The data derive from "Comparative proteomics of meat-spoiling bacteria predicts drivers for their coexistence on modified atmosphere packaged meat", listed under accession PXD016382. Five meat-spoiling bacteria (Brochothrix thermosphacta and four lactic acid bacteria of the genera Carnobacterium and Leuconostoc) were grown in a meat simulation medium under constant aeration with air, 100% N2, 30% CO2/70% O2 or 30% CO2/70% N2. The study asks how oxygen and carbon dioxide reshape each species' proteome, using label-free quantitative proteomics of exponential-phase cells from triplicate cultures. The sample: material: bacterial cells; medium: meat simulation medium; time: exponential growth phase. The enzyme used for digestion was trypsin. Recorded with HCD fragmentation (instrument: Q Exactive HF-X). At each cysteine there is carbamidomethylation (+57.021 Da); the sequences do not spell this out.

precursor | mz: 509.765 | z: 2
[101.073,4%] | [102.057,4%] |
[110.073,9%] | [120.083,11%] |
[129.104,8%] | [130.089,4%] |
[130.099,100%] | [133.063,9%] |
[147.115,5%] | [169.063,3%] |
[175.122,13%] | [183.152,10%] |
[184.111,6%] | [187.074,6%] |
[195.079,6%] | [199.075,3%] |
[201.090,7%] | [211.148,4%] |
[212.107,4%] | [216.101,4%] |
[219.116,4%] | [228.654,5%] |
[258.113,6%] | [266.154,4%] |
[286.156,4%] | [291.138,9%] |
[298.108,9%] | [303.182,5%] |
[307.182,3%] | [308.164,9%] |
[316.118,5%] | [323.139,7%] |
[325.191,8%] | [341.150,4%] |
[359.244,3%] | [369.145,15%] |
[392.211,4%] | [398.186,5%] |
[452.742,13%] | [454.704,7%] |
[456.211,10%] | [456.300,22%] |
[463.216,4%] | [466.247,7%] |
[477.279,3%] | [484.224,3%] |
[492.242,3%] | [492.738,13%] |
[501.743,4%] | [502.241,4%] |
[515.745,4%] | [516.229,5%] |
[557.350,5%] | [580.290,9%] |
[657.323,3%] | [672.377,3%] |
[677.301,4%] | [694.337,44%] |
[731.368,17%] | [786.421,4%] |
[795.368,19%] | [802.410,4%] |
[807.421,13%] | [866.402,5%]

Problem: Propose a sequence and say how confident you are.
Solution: NPINNYQR, probability 99%

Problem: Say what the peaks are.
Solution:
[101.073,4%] [imm(Q)] | [102.057,4%] [?] |
[110.073,9%] [?] | [120.083,11%] [?] |
[129.104,8%] [?] | [130.089,4%] [?] |
[130.099,100%] [?] | [133.063,9%] [?] |
[147.115,5%] [?] | [169.063,3%] [?] |
[175.122,13%] [y1] | [183.152,10%] [?] |
[184.111,6%] [a2] | [187.074,6%] [?] |
[195.079,6%] [b2-NH3] | [199.075,3%] [?] |
[201.090,7%] [?] | [211.148,4%] [?] |
[212.107,4%] [b2] | [216.101,4%] [?] |
[219.116,4%] [?] | [228.654,5%] [?] |
[258.113,6%] [?] | [266.154,4%] [?] |
[286.156,4%] [y2-NH3] | [291.138,9%] [?] |
[298.108,9%] [?] | [303.182,5%] [y2] |
[307.182,3%] [b3-H2O] | [308.164,9%] [b3-NH3] |
[316.118,5%] [?] | [323.139,7%] [?] |
[325.191,8%] [b3] | [341.150,4%] [?] |
[359.244,3%] [?] | [369.145,15%] [?] |
[392.211,4%] [?] | [398.186,5%] [?] |
[452.742,13%] [y7++] | [454.704,7%] [?] |
[456.211,10%] [?] | [456.300,22%] [?] |
[463.216,4%] [?] | [466.247,7%] [y3] |
[477.279,3%] [?] | [484.224,3%] [?] |
[492.242,3%] [?] | [492.738,13%] [?] |
[501.743,4%] [?] | [502.241,4%] [?] |
[515.745,4%] [?] | [516.229,5%] [?] |
[557.350,5%] [?] | [580.290,9%] [y4] |
[657.323,3%] [?] | [672.377,3%] [?] |
[677.301,4%] [?] | [694.337,44%] [y5] |
[731.368,17%] [?] | [786.421,4%] [?] |
[795.368,19%] [?] | [802.410,4%] [?] |
[807.421,13%] [y6] | [866.402,5%] [?]

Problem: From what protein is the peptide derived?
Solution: Catalase (CNY62_08545, A0A1D2LC32, Brochothrix thermosphacta), residues 362 to 369; number of other genes with the same peptide: 1.

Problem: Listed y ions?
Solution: y1, y2, y3, y4, y5, y6 and y7.

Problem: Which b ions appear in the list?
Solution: b2 and b3.

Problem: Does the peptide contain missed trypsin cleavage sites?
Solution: No.